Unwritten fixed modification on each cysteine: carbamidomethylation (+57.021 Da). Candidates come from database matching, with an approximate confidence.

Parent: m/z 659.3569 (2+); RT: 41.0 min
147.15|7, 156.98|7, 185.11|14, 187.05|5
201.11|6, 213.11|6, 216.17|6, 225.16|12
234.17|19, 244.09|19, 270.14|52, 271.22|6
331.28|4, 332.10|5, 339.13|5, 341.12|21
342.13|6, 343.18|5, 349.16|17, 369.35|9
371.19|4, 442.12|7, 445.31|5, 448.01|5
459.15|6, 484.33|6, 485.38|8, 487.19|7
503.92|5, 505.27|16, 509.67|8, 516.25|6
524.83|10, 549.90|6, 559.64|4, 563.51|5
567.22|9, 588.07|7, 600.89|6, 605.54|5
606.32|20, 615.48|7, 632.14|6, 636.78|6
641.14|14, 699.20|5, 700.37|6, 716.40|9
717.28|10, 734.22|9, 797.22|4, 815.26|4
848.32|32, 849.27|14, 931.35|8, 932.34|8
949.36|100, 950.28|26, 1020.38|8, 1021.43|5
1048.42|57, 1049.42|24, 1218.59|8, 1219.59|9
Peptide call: VGIVTNQTGVDSK
Est. probability: 0.99
Modifications: none; Molecular formula: C55H96N16O21; Matched intensity: 68%; Bonds covered: 12 of 12; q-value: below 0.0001; Protein's organism: Filifactor alocis; Neutral mass: 1316.699 Da
Peaks accounted for:
mz,ion
147.15,y1
156.98,b2
216.17,y2-18
234.17,y2
270.14,b3
332.10,y3-17
341.12,a4
349.16,y3
369.35,b4
442.12,a5
448.01,y4
487.19,y5-18
505.27,y5
524.83,y10^2+
567.22,b6-17
606.32,y6
716.40,y7-18
717.28,y7-17
734.22,y7
848.32,y8
849.27,y8 13C
931.35,y9-18
932.34,y9-17
949.36,y9
950.28,y9 13C
1048.42,y10
1049.42,y10 13C
1218.59,y12

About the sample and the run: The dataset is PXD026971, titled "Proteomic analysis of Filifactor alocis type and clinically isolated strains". Organism: Filifactor alocis. Sample details: material: cells; medium: fastidious anaerobe agar; time: 3 days; extract: tryptic digest (PreOmics iST). Digest: trypsin. These are HCD spectra acquired on Orbitrap Fusion. MS2 resolution: low (0.5 m/z tolerance).